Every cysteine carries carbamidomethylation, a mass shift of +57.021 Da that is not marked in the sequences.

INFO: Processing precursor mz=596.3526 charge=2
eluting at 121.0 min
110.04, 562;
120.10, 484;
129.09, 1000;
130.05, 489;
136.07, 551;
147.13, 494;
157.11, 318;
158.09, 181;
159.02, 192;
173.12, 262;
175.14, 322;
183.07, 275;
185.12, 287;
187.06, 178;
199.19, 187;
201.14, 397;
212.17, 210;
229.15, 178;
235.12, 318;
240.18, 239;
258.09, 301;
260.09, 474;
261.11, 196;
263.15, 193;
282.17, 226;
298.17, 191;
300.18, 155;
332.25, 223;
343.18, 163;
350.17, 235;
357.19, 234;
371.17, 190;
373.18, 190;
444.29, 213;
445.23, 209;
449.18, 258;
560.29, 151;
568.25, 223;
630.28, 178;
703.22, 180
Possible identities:
1) ISVYVADALLK (99%)
Formula: C56H94N12O16; Theoretical neutral mass: 1190.6911 Da; Precursor error: -0.4 ppm; Explained intensity: 38%; Source protein: Autoinducer 2-binding protein LsrB (lsrB, Q8XAY9); Location: 274-284; Order taken from the database: I1-S2, Y4-V5, A6-D7
Identified fragments: 129.09 (y1-H2O), 136.07 (imm. Y), 147.13 (y1), 173.12 (a2), 183.07 (b2-H2O), 201.14 (b2), 260.09 (y2), 282.17 (b3-H2O), 300.18 (b3), 373.18 (y3), 444.29 (y4), 630.28 (y6)

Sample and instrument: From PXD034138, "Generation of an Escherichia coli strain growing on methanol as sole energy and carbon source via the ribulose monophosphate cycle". Species of origin: Escherichia coli. Recorded for this sample: material: cells. Proteolysis was carried out with trypsin. For these measurements the instrument was Orbitrap Fusion Lumos. Fragment masses are of low resolution, good to about 0.5 m/z.